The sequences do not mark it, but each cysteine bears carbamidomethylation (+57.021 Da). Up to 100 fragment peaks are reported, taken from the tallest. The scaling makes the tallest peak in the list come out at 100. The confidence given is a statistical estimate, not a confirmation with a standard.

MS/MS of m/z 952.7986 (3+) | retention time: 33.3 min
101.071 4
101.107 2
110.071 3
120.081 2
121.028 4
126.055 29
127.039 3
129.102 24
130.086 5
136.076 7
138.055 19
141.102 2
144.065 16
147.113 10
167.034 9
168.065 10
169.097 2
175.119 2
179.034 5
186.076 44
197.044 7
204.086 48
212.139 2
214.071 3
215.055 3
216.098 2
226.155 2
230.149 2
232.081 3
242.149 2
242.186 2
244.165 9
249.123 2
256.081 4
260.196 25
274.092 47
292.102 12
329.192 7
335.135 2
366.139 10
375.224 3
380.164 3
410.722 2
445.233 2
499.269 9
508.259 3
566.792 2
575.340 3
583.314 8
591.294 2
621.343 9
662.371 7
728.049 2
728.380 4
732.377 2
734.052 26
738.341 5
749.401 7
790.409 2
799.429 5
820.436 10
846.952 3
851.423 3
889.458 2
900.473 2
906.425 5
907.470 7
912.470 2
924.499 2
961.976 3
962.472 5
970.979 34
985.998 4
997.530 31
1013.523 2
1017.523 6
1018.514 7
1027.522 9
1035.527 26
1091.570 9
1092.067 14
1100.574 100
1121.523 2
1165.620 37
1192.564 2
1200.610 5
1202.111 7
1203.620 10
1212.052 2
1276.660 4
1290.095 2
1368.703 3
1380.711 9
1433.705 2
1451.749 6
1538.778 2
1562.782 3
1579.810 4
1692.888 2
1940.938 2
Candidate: KTFMLQASQPAPTHSSLDIK + O-linked sugar of composition HexNAc1Hex1NeuAc1 (+656.228 Da) (site open) (prob. 90%)
Identified fragments: Q immonium (101.071), a1 (101.107), H immonium (110.071), F immonium (120.081), y1-H2O (129.102), y1-NH3 (130.086), HexNAc fragment (138.055), PA-CO internal (141.102), HexNAc fragment (144.065), y1 (147.113), HexNAc-2H2O (168.065), PA internal (169.097), HexNAc-H2O (186.076), HexNAc (204.086), b2-H2O (212.139), SQ internal (216.098), b2 (230.149), LQ internal (242.149), y2-H2O (242.186), TF internal (249.123), y2 (260.196), NeuAc-H2O (274.092), NeuAc (292.102), HexHexNAc (366.139), y3 (375.224), TFM internal (380.164), b7++ (410.722), b8-H2O++ (445.233), y9++ (499.269), b4 (508.259), b10++ (566.792), y5 (575.340), y11++ (583.314), b5 (621.343), y6 (662.371), b6-NH3 (732.377), Y0+++ (734.052), b6 (749.401), y15++ (790.409), y7 (799.429), b7 (820.436), y16++ (846.952), b8-H2O (889.458), y8 (900.473), b8 (907.470), y17++ (912.470), b18-H2O++ (961.976), b18-NH3++ (962.472), b18++ (970.979), y18++ (985.998), y9 (997.530), b9-H2O (1017.523), b19++ (1027.522), b9 (1035.527), Y0++ (1100.574), y11 (1165.620), Y1++ (1202.111), b11 (1203.620), y12-NH3 (1276.660), y13 (1380.711), y14 (1451.749), b14 (1538.778), y15-NH3 (1562.782), y15 (1579.810), y16 (1692.888), b18 (1940.938)

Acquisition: Enzymatic digestion was performed using trypsin. The data come from Q Exactive HF-X.